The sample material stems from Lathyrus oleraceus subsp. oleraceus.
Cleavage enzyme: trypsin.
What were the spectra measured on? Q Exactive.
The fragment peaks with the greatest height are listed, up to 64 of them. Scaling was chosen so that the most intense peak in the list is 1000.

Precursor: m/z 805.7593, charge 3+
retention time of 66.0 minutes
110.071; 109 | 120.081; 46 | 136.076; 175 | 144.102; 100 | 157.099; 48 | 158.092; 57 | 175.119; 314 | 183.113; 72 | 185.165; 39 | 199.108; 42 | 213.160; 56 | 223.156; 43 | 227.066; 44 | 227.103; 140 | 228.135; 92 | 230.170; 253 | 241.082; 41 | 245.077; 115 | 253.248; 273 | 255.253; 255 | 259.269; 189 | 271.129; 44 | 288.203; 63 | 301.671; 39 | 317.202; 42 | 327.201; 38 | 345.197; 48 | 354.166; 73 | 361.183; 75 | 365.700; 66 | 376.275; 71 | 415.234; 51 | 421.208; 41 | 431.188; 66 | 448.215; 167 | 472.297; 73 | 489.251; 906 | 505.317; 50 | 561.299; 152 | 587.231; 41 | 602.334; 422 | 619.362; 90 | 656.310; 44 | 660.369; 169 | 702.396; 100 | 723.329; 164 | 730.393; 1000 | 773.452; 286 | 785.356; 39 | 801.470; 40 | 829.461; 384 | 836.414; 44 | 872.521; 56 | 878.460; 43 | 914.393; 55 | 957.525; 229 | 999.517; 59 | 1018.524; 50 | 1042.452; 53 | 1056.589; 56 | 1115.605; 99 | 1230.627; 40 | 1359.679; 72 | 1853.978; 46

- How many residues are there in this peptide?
  Number of residues: 20.

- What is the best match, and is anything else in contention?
  [TMT6plex]-SGDIQVQVEDENVLVISGER, 99%

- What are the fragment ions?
  730.393 → b5+
489.251 → b3+
602.334 → b4+
829.461 → b6+
175.119 → y1+
773.452 → y7+
230.170 → tag ion
957.525 → b7+
660.369 → y6+
448.215 → y4+
561.299 → y5+
245.077 → internal ED
702.396 → a5+
1115.605 → y10+
228.135 → internal QV
361.183 → y3+
1359.679 → y12+
431.188 → y4-NH3+
158.092 → y1-NH3+
1056.589 → b8+
872.521 → y8+
213.160 → internal VL
227.066 → internal ED-H2O
317.202 → b1+
1230.627 → y11+
801.470 → a6+
185.165 → internal VL-CO
327.201 → internal VQV